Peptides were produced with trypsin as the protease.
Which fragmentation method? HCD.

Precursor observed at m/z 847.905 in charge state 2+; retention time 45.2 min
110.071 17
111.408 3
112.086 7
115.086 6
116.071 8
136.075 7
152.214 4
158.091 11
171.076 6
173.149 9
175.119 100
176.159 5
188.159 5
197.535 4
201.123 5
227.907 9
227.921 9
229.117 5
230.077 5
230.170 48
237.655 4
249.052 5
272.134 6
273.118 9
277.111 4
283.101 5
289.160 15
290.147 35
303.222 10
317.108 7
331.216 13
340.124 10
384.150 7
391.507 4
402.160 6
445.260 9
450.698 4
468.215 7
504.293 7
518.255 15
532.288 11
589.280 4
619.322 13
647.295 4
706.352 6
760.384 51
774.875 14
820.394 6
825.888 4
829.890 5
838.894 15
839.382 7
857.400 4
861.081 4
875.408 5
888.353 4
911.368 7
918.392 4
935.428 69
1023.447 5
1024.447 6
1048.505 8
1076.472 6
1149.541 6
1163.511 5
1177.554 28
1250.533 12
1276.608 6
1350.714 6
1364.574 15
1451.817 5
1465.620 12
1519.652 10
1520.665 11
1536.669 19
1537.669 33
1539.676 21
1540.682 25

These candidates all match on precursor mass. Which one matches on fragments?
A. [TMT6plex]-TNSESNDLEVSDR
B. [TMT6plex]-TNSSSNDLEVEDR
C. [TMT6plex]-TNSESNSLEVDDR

Chosen: B ([TMT6plex]-TNSSSNDLEVEDR).

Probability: 0.99
Interpreted peaks:
112.086: immonium R-NH3
158.091: y1-NH3
175.119: y1
201.123: int DL-CO
229.117: int DL
230.077: int ND
230.170: cleaved tag
272.134: y2-H2O
273.118: y2-NH3
290.147: y2
303.222: a1
317.108: int SND
331.216: b1
402.160: y3-NH3
445.260: b2
504.293: a3
518.255: y4
532.288: b3
619.322: b4
647.295: y5
706.352: b5
760.384: y6
820.394: b6
838.894: prec-H2O++
839.382: prec-NH3++
857.400: y7-H2O
875.408: y7
918.392: b7-NH3
935.428: b7
1048.505: b8
1076.472: y9
1163.511: y10
1177.554: b9
1250.533: y11
1276.608: b10
1364.574: y12
1520.665: b12